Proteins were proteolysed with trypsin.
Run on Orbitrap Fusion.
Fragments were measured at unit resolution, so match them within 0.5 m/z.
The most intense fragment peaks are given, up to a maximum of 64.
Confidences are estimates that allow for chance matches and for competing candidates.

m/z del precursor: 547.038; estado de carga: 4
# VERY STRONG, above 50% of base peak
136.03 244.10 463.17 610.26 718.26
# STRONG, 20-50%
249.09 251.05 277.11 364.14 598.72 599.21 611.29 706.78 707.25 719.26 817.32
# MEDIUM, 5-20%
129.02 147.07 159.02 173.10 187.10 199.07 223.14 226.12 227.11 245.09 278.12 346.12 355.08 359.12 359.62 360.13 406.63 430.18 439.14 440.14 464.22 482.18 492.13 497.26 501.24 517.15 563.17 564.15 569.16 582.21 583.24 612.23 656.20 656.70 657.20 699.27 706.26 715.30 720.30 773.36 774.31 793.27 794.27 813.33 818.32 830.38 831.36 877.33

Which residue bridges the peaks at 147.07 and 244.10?
The spacing comes out at 97.03. That corresponds to proline (P), residue mass 97.05.

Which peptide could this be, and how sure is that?
HLIVFYTDASAHSLEKEPK
ID confidence: 99%

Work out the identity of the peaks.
{"y1-H2O": 129.02, "Y immonium": 136.03, "y1": 147.07, "y2-H2O": 226.12, "y2": 244.10, "b2": 251.05, "b3-H2O": 346.12, "y3-H2O": 355.08, "b3": 364.14, "b4": 463.17, "b4+i": 464.22, "y4": 501.24, "y10^2": 563.17, "y11^2": 598.72, "b5": 610.26, "b5+i": 611.29, "y12^2": 656.20, "y13^2": 707.25, "b6": 773.36, "y7-NH3": 813.33, "y7": 830.38, "y7+i": 831.36}

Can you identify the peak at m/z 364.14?
For m/z 364.14, the assignment is b3: the first 3 residues (HLI), charge 1+.